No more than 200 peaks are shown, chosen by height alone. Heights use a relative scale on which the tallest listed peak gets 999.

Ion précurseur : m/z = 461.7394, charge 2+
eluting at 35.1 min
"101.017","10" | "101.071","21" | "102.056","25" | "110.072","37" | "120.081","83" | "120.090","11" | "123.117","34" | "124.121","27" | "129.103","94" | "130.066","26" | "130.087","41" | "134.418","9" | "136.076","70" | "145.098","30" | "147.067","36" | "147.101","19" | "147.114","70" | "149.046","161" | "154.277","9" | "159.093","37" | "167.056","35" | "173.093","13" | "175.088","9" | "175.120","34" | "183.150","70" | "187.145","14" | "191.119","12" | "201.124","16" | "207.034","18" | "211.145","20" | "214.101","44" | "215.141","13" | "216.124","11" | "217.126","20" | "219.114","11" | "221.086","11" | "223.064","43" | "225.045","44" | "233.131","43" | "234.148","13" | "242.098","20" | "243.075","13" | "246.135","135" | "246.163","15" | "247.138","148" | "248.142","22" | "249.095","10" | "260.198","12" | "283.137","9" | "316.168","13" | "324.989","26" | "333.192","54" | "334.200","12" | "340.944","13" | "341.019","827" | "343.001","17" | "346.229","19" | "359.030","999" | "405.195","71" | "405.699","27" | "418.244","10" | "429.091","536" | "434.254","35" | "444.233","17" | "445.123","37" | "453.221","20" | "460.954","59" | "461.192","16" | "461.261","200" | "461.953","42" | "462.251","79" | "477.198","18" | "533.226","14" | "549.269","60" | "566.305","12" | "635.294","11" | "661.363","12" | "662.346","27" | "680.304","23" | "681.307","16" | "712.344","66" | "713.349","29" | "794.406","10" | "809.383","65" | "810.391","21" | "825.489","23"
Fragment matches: imm(E) at 102.056; y1-H2O at 129.103; y1-NH3 at 130.087; imm(Y) at 136.076; y1 at 147.114; imm(W) at 159.093; a2 at 183.150; b2 at 211.145; y2-NH3 at 316.168; y2 at 333.192; y6^2+ at 405.195; y6^2+ isotope at 405.699; y3-H2O at 444.233; p-NH3^2+ at 453.221; y4 at 549.269; y5 at 712.344; y5 isotope at 713.349; y6 at 809.383; y6 isotope at 810.391
Interpretation: LPYSEWK (confidence 90%)
Modifications: none; Chemical formula: C45H63N9O12; Mass error: +5.0 ppm; Explained intensity: 17%; Cleavages seen: 5 of 6; Protein: Acetyl-CoA carboxylase (ACC1, Q00955); Protein positions: 838-844; Residues whose order the peaks leave open: S4-E5

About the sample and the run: Origin (species): Saccharomyces cerevisiae. The sample: material: mitochondria; genotype: fmp40 deletion; method: Orbitrap Exploris 480, DDA positive mode. Enzymatic digestion was performed using trypsin. MS2 fragmentation method: HCD.